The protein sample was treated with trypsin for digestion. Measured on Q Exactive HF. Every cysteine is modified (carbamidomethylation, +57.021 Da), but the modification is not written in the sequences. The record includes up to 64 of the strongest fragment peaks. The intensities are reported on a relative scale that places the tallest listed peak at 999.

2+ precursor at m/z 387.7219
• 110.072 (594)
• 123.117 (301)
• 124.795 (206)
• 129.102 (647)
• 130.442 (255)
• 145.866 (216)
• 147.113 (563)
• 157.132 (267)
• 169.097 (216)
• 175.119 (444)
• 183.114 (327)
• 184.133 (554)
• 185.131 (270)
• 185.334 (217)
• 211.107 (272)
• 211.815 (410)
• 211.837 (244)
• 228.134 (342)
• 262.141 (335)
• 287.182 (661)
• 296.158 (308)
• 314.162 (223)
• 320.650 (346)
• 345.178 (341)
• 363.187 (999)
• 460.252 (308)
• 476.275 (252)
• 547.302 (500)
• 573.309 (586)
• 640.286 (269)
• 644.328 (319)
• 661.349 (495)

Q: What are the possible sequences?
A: LNALTDK
Chance of being right: 99%

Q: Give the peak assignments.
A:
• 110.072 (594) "?"
• 123.117 (301) "?"
• 124.795 (206) "?"
• 129.102 (647) "y1-H2O"
• 130.442 (255) "?"
• 145.866 (216) "?"
• 147.113 (563) "y1"
• 157.132 (267) "?"
• 169.097 (216) "?"
• 175.119 (444) "?"
• 183.114 (327) "?"
• 184.133 (554) "?"
• 185.131 (270) "?"
• 185.334 (217) "?"
• 211.107 (272) "b2-NH3"
• 211.815 (410) "?"
• 211.837 (244) "?"
• 228.134 (342) "b2"
• 262.141 (335) "y2"
• 287.182 (661) "?"
• 296.158 (308) "?"
• 314.162 (223) "?"
• 320.650 (346) "?"
• 345.178 (341) "y3-H2O"
• 363.187 (999) "y3"
• 460.252 (308) "?"
• 476.275 (252) "y4"
• 547.302 (500) "y5"
• 573.309 (586) "?"
• 640.286 (269) "?"
• 644.328 (319) "y6-NH3"
• 661.349 (495) "y6"

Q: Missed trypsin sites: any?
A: No missed cleavages.

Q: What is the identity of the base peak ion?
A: You are looking at y3 at m/z 363.187, which corresponds to the last 3 residues (TDK), charge 1+.